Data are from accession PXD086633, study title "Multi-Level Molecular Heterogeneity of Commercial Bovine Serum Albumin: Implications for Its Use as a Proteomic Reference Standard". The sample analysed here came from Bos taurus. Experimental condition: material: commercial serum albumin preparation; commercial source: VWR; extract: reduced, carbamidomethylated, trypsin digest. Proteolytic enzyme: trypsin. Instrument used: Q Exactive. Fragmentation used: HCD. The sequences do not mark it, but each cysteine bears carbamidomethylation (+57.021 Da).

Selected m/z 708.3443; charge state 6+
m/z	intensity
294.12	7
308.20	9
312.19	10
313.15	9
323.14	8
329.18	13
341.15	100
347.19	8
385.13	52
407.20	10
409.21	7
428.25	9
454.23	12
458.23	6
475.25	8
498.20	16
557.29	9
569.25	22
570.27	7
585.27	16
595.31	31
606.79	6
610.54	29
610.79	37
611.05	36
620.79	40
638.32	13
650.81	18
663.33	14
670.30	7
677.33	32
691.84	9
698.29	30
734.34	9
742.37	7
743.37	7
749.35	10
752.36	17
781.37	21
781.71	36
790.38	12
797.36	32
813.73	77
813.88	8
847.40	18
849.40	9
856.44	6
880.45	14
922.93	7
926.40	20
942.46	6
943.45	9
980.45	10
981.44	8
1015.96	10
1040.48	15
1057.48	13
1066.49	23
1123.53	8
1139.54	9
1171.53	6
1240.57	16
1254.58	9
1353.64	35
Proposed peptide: SHCIAEVEKDAIPENLPPLTADFAEDKDVCKNYQEAK
Match confidence: 99%
Could also be: none found
Chemical formula: C183H286N48O64S2 | Mass error: +4.2 ppm | Bonds covered: 28 of 36 | Organism: Bos taurus
Matched peaks:
- 347.19: y3
- 475.25: y4
- 638.32: y5
- 752.36: y6
- 880.45: y7
- 1040.48: y8
- 1139.54: y9
- 570.27: y9^2
- 1254.58: y10
- 691.84: y11^2
- 749.35: y12^2
- 813.88: y13^2
- 849.40: y14^2
- 922.93: y15^2
- 980.45: y16^2
- 1015.96: y17^2
- 1066.49: y18^2
- 1171.53: y20^2
- 781.37: y20^3
- 813.73: y21^3
- 385.13: b3
- 569.25: b5
- 698.29: b6
- 797.36: b7
- 926.40: b8
- 585.27: b10^2
- 1240.57: b11
- 620.79: b11^2
- 1353.64: b12
- 677.33: b12^2
- 790.38: b14^2
- 847.40: b15^2
- 329.18: y3-18
- 458.23: y4-17
- 734.34: y6-18
- 1057.48: y18-18^2
- 943.45: b17-18^2
- 670.30: a6
- 308.20: internal LPP
- 312.19: internal PLT
- 323.14: internal PEN-18
- 341.15: internal PEN
- 428.25: internal KDAI
- 454.23: internal IPEN
- 595.31: internal PPLTAD
- 781.71: y20^3 isotope